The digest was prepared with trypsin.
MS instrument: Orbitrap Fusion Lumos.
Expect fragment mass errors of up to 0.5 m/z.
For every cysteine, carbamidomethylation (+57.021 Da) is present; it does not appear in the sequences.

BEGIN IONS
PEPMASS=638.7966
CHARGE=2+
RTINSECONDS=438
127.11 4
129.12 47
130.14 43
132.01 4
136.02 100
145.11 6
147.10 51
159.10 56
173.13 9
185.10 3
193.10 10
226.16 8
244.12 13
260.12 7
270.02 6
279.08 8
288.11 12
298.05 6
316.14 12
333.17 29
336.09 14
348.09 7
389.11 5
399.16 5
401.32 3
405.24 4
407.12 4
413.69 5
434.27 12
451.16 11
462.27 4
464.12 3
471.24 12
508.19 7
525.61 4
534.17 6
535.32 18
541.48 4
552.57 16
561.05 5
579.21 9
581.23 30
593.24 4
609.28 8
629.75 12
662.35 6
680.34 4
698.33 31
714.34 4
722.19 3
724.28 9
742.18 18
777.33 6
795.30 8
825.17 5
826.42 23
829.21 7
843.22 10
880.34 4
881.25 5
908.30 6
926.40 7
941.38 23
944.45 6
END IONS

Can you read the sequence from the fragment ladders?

Precursor m/z 638.7966, charge 2+, neutral mass 1275.579 Da.

y ladder, read from the C-terminal end, beginning with water plus a proton (19.018):
y1 147.10: +128.08 = K/Q
y2 333.17: +186.07 = W
y3 434.27: +101.10 = T
y4 535.32: +101.05 = T
y5 698.33: +163.01 = Y
y6 826.42: +128.09 = K/Q
y7 941.38: +114.96 = D
Between the last y ion and the whole peptide (MH+): 335.21 = unidentified residues

b ions in order from the N-terminus, measured from a proton (1.007):
b2 173.13: +172.12 = perhaps A + T, or D + G (order unknown)
b3 336.09: +162.96 = Y
b4 451.16: +115.07 = D
b5 579.21: +128.05 = K/Q
b6 742.18: +162.97 = Y
b7 843.22: +101.04 = T
b8 944.45: +101.23 = T
The whole peptide (MH+ - H2O) lies 314.13 above the last b ion, matching perhaps K/Q + W (order unknown)

Together the steps give [172.12]YD(K/Q)YTTW(K/Q), with each open stretch written as its mass.

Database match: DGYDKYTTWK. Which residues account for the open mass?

172.12: DG, 172.048 by calculation
Total: 1275.577 Da calculated, 1275.579 Da from the precursor.

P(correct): 99%
Peaks accounted for:
147.10	y1
333.17	y2
434.27	y3
535.32	y4
698.33	y5
826.42	y6
941.38	y7
471.24	y7 2+
581.23	y9 2+
173.13	b2
336.09	b3
451.16	b4
579.21	b5
742.18	b6
843.22	b7
944.45	b8
129.12	y1-H2O
316.14	y2-NH3
680.34	y5-H2O
724.28	b6-H2O
926.40	b8-H2O
145.11	a2
629.75	precursor-H2O 2+
136.02	imm. Y
159.10	imm. W